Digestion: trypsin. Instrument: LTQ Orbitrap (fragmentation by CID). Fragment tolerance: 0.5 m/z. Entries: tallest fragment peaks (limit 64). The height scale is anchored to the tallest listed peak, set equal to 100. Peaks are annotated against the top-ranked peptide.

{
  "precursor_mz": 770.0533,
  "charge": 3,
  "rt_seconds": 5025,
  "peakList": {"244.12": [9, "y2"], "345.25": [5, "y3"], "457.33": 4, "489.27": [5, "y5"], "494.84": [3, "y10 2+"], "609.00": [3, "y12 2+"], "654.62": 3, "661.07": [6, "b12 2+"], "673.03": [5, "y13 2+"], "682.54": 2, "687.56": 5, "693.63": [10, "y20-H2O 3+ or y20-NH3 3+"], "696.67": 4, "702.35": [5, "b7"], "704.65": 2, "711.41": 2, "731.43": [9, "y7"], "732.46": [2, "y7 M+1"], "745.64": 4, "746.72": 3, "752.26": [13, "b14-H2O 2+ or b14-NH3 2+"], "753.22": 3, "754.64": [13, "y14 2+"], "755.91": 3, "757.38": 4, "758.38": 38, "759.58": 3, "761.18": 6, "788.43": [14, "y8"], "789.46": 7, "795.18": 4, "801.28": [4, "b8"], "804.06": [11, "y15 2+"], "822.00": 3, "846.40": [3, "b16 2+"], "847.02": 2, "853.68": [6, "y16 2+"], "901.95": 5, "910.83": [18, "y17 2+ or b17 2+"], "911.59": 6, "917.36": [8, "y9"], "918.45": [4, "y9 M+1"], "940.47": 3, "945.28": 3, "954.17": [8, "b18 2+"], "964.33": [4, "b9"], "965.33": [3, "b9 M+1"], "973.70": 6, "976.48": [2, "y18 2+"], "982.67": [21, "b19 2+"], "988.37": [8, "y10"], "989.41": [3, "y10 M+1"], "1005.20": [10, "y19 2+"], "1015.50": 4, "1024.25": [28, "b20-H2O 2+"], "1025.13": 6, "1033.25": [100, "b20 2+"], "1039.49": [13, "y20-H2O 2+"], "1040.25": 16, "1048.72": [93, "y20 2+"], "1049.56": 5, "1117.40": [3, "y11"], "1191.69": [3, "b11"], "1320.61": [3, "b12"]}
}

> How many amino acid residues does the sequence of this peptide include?
22 residues.

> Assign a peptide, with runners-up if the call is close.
{"VLSGMDVVYKVEAEGNQSGTPK": 0.99}

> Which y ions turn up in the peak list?
y2, y3, y5, y7, y8, y9, y10, y11, y12, y13, y14, y15, y16, y18, y19 and y20.